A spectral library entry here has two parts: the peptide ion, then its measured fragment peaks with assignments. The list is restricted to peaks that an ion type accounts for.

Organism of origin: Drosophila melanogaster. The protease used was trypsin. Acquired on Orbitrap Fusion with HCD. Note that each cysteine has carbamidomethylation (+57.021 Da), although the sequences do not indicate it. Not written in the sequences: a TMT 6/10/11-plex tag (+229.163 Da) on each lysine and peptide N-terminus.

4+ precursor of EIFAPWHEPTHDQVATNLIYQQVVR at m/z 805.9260
110.07 85 imm. H
120.08 15 imm. F
136.08 34 imm. Y
175.12 28 y1
200.14 11 internal-QV-CO
216.10 7 internal-TN
228.13 14 internal-QV
230.17 14 intact tag
244.09 8 internal-DQ
253.09 7 internal-HD
257.16 7 y2-NH3
267.11 14 internal-HE
274.19 7 y2
292.13 10 internal-YQ
359.21 16 b1
420.19 9 internal-YQQ
444.30 7 a2
451.19 17 internal-PTHD
472.30 23 b2
501.31 17 y4
555.80 15 b7 2+
563.95 33 b12 3+
579.25 11 internal-PTHDQ
606.63 38 b13 3+
606.97 47 b13 3+ iso1
612.34 8 y5-NH3
619.36 44 b3
620.32 27 b8 2+
629.37 26 y5
639.65 9 b14 3+
639.99 11 b14 3+ iso1
690.40 92 b4
719.37 13 b10 2+
787.46 6 b5
792.44 100 y6
845.41 31 b12 2+
905.52 48 y7
909.44 28 b13 2+
945.54 12 a6
958.98 7 b14 2+
973.53 35 b6
994.49 8 b15 2+
1018.60 13 y8
1036.01 6 b16-H2O 2+
1036.51 9 b16-NH3 2+
1110.60 7 b7
1132.65 17 y9
1233.69 16 y10
1239.63 17 b8
1304.73 12 y11
ID confidence: secure

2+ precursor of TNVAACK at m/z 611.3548
133.04 3 imm. C(cam)
186.12 3 internal-NV-CO
214.12 4 internal-NV
230.17 100 intact tag
285.15 2 internal-NVA
303.22 15 a1
331.22 25 b1
376.28 23 y1
417.27 9 a2
427.25 5 b2-H2O
445.26 46 b2
446.24 2 y6 2+
516.33 36 a3
536.31 31 y2
544.33 36 b3
587.37 6 a4
602.35 7 prec-H2O 2+
602.84 9 prec-NH3 2+
607.34 37 y3
615.37 42 b4
658.41 5 a5
678.38 53 y4
686.40 24 b5
777.45 15 y5
818.44 7 a6
846.43 10 b6
874.46 3 y6-NH3
891.49 24 y6
ID confidence: secure

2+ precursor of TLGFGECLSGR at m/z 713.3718
112.09 13 imm. R-NH3
120.08 16 imm. F
133.04 22 imm. C(cam)
158.09 22 y1-NH3
175.12 49 y1
215.11 10 y2-NH3
230.17 100 intact tag
232.14 7 y2
302.15 8 y3-NH3
303.22 17 a1
319.17 11 y3
331.22 40 b1
347.10 10 internal-GEC
361.15 6 internal-CLS
416.31 6 a2
432.26 6 y4
444.30 15 b2
473.33 6 a3
501.32 18 b3
592.29 20 y5
620.40 10 a4
648.39 19 b4
705.41 17 b5
778.35 12 y7
806.46 15 a6
834.46 38 b6
925.42 9 y8
966.49 9 a7
982.44 38 y9
994.49 27 b7
1095.52 30 y10
ID confidence: secure

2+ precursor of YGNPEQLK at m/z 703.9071
136.08 4 imm. Y
199.11 3 internal-PE-CO
227.10 4 internal-PE
230.17 100 intact tag
258.11 3 internal-EQ
355.16 11 internal-PEQ
365.24 17 a1
376.28 34 y1
393.23 22 b1
450.26 15 b2
489.36 22 y2
536.30 22 a3
564.30 37 b3
600.39 6 y3-NH3
617.42 19 y3
661.35 5 b4
695.40 13 prec-NH3 2+
728.45 4 y4-H2O
746.46 3 y4
762.40 8 a5
773.36 3 b5-NH3
790.39 19 b5
826.49 3 y5-NH3
843.51 46 y5
890.46 12 a6
918.45 22 b6
957.56 4 y6
1003.54 4 a7
1014.58 20 y7
1031.53 11 b7
ID confidence: secure